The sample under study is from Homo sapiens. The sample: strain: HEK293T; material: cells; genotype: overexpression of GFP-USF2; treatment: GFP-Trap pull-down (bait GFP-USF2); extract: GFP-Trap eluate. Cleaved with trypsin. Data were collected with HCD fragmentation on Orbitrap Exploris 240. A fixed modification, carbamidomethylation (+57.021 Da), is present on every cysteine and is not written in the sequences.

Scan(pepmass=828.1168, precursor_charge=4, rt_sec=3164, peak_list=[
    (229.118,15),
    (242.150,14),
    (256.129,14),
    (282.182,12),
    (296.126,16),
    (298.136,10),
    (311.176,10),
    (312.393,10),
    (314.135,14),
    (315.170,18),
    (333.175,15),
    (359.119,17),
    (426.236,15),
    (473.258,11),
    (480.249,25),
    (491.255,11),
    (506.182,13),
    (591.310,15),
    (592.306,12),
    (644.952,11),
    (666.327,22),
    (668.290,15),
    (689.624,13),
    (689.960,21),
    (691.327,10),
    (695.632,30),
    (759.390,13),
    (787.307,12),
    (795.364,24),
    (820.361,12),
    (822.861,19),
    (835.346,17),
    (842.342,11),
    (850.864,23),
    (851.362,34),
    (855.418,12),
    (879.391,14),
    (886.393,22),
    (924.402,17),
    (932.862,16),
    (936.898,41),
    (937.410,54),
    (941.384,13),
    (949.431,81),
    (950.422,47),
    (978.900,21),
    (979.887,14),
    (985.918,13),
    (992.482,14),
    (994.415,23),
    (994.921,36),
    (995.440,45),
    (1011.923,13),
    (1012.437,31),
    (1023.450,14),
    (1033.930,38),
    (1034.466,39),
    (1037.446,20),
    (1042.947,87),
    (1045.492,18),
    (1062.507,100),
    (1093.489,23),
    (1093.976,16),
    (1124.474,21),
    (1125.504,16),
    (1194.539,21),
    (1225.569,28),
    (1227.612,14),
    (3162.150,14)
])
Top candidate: KSDLFQDDLYPDTAGPEAALEAEEWFEGK plus a calcium ion in place of two protons (+37.947 Da), site not determined (fairly high)
Organism: Homo sapiens
Precursor neutral mass: 3308.438 Da
Assigned peaks: 229.118 DL internal, 314.135 b_3-17, 315.170 y_3-18, 333.175 y_3, 359.119 QDD internal, 426.236 b_4-18, 480.249 y_4, 591.310 b_5, 666.327 y_5, 795.364 y_6, 842.342 y_15-17^2, 850.864 y_15^2, 851.362 y_15^2 M+1, 886.393 y_16^2, 924.402 y_7, 936.898 y_17^2, 949.431 b_8, 985.918 y_18-17^2, 994.415 y_18^2, 994.921 y_18^2 M+1, 995.440 y_8, 1033.930 y_19-18^2, 1042.947 y_19^2, 1045.492 b_9-17, 1062.507 b_9, 1093.489 b_20^2, 1124.474 y_9, 1225.569 b_10